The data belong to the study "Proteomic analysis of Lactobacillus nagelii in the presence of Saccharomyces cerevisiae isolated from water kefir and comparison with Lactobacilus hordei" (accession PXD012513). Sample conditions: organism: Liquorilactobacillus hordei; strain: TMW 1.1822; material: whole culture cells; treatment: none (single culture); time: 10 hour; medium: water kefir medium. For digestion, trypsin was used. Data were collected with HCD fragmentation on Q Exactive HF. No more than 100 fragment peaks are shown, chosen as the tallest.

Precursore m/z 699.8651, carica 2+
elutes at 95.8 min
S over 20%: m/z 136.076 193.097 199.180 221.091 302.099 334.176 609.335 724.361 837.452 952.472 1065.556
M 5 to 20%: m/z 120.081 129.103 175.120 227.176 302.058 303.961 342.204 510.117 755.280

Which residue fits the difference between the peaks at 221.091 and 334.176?
Between the peaks lies a gap of 113.085, matching leucine or isoleucine (L/I), for which the residue mass is 113.084.

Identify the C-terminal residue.
Arginine (R).

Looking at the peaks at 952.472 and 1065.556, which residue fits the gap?
A difference of 113.084 is observed; it matches leucine or isoleucine (L/I), residue mass 113.084.

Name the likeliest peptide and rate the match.
#1 GYLIDLDGTIYR, near certain, 99%

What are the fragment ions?
y8 952.472 | b3 334.176 | b2 221.091 | y9 1065.556 | a2 193.097 | immonium Y 136.076 | y5 609.335 | y6 724.361 | y7 837.452 | int LI-CO 199.180 | y1 175.120 | int LID 342.204 | int LI 227.176

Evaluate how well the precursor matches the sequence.
Computed m/z 699.8668, giving -2.5 ppm error.

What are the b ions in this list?
b2 and b3.

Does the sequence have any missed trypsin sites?
None were missed.